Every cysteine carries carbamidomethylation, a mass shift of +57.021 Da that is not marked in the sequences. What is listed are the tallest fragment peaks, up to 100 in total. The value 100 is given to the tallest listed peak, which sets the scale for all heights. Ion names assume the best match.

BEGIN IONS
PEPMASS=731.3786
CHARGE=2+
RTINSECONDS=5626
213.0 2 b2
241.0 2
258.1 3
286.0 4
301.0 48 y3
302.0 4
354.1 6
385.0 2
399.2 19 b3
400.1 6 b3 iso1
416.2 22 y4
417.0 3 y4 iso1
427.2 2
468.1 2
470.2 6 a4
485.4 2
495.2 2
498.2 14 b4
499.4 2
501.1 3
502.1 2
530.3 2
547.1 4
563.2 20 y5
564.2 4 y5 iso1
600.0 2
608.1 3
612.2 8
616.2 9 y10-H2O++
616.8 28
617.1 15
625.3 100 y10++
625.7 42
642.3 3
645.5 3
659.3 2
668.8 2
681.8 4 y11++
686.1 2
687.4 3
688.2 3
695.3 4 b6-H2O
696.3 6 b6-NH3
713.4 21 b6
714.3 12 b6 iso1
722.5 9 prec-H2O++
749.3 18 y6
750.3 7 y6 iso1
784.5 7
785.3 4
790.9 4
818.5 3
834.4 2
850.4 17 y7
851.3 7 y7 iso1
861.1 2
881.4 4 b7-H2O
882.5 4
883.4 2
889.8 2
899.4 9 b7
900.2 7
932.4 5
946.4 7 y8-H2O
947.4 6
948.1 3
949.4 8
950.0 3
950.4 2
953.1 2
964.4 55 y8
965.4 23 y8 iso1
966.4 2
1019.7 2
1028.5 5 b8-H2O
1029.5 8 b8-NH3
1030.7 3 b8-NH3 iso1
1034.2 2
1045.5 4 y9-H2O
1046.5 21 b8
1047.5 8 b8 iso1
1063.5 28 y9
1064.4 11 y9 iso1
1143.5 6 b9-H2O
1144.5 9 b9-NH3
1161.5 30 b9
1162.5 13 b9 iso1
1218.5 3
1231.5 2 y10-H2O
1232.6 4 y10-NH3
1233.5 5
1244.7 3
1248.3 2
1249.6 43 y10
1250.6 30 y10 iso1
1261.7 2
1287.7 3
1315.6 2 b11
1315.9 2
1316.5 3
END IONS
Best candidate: VIWVNTWFDPGK
Confidence: 99%
Modifications: none; Chemical formula: C72H100N16O17; Calculated mass: 1460.7452 Da; Precursor mass error: -1.8 ppm; Explained intensity: 73%; Backbone bonds with an ion: 10 of 11; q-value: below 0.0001; Order taken from the database: P10-G11

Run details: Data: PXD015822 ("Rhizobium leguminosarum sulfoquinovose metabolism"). The sample analysed here came from Rhizobium cf. leguminosarum. The sample: material: whole cell lysate; treatment: sulfoquinovose. Protease for the digest: trypsin. Acquisition details: instrument LTQ Orbitrap Elite, fragmentation CID. Fragment m/z values are accurate only to about 0.5.